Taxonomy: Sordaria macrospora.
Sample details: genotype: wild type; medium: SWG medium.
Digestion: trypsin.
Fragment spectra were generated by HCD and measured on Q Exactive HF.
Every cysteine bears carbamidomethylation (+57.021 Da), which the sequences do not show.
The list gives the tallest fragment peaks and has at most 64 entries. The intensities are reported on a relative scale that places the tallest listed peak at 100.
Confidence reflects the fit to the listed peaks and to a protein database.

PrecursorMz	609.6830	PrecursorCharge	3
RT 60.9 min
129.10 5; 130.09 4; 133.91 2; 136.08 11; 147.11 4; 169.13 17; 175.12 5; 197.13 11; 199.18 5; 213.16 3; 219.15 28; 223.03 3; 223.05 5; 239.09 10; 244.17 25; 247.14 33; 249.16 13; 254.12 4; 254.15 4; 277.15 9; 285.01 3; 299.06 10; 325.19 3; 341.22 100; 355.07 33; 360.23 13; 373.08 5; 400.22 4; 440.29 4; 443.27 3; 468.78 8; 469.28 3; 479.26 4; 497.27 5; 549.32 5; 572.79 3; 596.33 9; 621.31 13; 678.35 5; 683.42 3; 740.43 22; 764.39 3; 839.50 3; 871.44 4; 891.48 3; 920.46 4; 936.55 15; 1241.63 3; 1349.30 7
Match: FVIISTTEPVGATAVPPK
Assignment confidence: confident, 99%
Close rivals: n/a
Error: +4.5 ppm
Explained intensity: 61%
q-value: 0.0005
Protein's organism: Sordaria macrospora
Order not fixed by the main ion series: F1-V2, I4-E8, G11-A14
Fragment ions:
- 129.10: y1-H2O+
- 130.09: y1-NH3+
- 147.11: y1+
- 169.13: internal PV-CO
- 197.13: internal PV
- 213.16: internal VI
- 219.15: a2+
- 244.17: y2+
- 247.14: b2+
- 254.15: internal PVG
- 341.22: y3+
- 360.23: b3+
- 440.29: y4+
- 468.78: y10++
- 497.27: internal PVGATA
- 740.43: y8+
- 839.50: y9+
- 891.48: b8+
- 936.55: y10+